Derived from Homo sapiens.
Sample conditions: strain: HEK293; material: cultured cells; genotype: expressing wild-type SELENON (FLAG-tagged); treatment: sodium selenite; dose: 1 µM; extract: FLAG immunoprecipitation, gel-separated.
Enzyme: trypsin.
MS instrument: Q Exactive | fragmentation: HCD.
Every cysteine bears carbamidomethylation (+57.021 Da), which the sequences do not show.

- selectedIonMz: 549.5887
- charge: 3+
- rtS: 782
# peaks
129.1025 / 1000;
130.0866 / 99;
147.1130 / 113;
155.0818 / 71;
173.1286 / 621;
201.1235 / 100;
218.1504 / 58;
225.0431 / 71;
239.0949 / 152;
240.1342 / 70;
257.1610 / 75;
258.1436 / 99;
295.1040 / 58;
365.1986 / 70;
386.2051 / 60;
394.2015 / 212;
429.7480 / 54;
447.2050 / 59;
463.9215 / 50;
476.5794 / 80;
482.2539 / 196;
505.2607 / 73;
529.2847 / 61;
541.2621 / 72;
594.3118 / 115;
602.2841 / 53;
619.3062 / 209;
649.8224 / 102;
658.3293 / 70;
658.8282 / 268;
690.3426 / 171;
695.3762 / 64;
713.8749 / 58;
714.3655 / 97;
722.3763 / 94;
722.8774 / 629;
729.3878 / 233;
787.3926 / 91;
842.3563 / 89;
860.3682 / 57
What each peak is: [(147.1130, "y1 +K"), (505.2607, "y4 +TEQ"), (619.3062, "y5 +N"), (690.3426, "y6 +A"), (787.3926, "y7 +P"), (394.2015, "y7(2+)"), (860.3682, "b8"), (129.1025, "y1-H2O"), (130.0866, "y1-NH3"), (257.1610, "y2-H2O"), (258.1436, "y2-NH3"), (386.2051, "y3-H2O"), (602.2841, "y5-NH3"), (541.2621, "b5-H2O"), (842.3563, "b8-H2O")]
Call: EAKTEEDGPANTEQK (fairly high, 90%)
Modifications: none
Calculated monoisotopic mass: 1645.7431 Da
Bond coverage: 5 of 14
Protein: Zinc finger and SCAN domain-containing protein 18 (ZSCAN18, Q8TBC5)
Location: 201-215
Organism: Homo sapiens